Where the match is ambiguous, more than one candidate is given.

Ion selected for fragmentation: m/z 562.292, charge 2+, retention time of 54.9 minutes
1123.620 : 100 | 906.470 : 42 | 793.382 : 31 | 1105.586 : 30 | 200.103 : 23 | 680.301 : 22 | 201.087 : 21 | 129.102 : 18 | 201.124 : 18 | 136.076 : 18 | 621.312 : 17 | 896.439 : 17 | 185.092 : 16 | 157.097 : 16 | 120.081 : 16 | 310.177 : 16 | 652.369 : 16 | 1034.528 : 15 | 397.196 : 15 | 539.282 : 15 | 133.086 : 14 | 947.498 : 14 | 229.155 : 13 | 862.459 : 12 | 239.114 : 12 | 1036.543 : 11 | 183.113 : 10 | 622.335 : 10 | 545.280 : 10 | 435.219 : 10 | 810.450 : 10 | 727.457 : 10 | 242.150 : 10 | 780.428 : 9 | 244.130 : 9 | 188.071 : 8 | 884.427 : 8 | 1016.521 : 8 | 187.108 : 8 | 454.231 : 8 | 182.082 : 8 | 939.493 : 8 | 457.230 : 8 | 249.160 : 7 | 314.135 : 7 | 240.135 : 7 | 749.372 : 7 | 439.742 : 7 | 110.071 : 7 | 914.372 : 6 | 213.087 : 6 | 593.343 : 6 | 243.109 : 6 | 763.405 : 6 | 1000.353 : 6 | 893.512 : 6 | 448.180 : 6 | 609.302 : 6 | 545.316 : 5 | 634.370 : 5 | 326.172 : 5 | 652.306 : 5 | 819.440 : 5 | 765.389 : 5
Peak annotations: 810.450: y8 | 939.493: y9 | 1036.543: y10 | 185.092: b2 | 314.135: b3 | 680.301: b7 | 793.382: b8 | 397.196: b8(2+) | 906.470: b9 | 1034.528: b10 | 200.103: y2-H2O | 201.087: y2-NH3 | 1016.521: b10-H2O | 157.097: a2 | 652.306: a7 | 765.389: a8 | 110.071: imm. H
Matches:
1. SPESAAHLIQA (confidence 0.98)
Elemental formula: C48H78N14O17; Monoisotopic mass: 1122.5669 Da; Share of listed intensity explained: 31%; Stretches of unproven order: S4-H7

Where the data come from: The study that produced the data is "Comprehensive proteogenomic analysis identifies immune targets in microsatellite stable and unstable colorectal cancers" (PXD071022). The sample analysed here came from Homo sapiens. Conditions of this sample: material: primary tumor tissue (colon); clinical group: colorectal adenocarcinoma; extract: HLA class I peptides (W6/32 immunoprecipitation). These are peptides measured without any protease digest. Instrument of acquisition: Orbitrap Ascend.